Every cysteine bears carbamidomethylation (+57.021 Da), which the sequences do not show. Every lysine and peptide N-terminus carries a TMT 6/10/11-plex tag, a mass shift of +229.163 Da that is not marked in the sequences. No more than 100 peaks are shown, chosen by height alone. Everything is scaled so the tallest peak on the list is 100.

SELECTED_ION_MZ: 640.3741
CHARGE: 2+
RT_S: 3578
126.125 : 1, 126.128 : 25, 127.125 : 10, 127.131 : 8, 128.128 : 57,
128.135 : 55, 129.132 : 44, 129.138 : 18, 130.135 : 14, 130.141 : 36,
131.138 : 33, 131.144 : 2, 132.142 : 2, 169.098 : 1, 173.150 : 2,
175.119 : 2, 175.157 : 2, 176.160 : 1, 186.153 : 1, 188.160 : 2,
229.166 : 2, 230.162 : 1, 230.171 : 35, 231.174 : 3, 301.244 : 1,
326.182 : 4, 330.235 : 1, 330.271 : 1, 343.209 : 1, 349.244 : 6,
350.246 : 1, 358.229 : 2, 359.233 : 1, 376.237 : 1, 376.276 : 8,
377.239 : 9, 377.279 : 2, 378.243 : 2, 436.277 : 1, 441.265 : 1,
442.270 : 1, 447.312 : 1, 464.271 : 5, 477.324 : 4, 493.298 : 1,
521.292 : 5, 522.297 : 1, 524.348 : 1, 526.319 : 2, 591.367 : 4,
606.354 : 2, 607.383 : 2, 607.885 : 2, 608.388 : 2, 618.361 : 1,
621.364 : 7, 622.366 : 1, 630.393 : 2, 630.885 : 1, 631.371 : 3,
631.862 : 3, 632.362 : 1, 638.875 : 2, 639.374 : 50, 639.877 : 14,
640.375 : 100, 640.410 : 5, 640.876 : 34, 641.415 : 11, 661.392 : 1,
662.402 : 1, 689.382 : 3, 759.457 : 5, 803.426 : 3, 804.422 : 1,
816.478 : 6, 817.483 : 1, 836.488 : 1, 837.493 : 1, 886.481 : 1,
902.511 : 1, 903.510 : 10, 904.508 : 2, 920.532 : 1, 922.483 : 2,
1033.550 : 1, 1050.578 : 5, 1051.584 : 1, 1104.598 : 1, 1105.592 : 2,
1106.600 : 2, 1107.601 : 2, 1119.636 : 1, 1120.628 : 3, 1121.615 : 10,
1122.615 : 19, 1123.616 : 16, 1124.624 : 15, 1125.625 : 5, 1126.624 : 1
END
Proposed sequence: FSGPANTK (confidence 0.99)
Mods: only the fixed ones
Theoretical neutral mass: 1278.7338 Da
Precursor mass error: -0.1 ppm
Intensity explained: 72%
Cleavages seen: 7 of 7
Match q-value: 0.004
Peptide ends: one end was not made by the enzyme
Order not shown by the fragments: none
Fragment ions: reporter = 126.125, reporter = 126.128, reporter = 127.125, reporter = 127.131, reporter = 128.128, reporter = 128.135, reporter = 129.132, reporter = 129.138, reporter = 130.135, reporter = 130.141, reporter = 131.138, reporter = 131.144, reporter 13C = 132.142, whole tag = 230.171, whole tag 13C = 231.174, a1 = 349.244, a1 13C = 350.246, y1 = 376.276, b1 = 377.239, y1 13C = 377.279, b1 13C = 378.243, a2 = 436.277, b2 = 464.271, y2 = 477.324, a3 = 493.298, b3 = 521.292, b3 13C = 522.297, y3 = 591.367, p-H2O²⁺ = 631.371, p-NH3²⁺ = 631.862, p-NH3²⁺ 13C = 632.362, p²⁺ = 640.375, p²⁺ 13C = 640.876, a5 = 661.392, y4 = 662.402, b5 = 689.382, y5 = 759.457, b6 = 803.426, b6 13C = 804.422, y6 = 816.478, y6 13C = 817.483, y7 = 903.510, y7 13C = 904.508

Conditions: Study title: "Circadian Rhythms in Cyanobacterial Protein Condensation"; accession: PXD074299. Derived from Synechococcus elongatus PCC 7942 = FACHB-805. The protease used was trypsin. The spectra come from Orbitrap Fusion Lumos, and fragmentation was by HCD.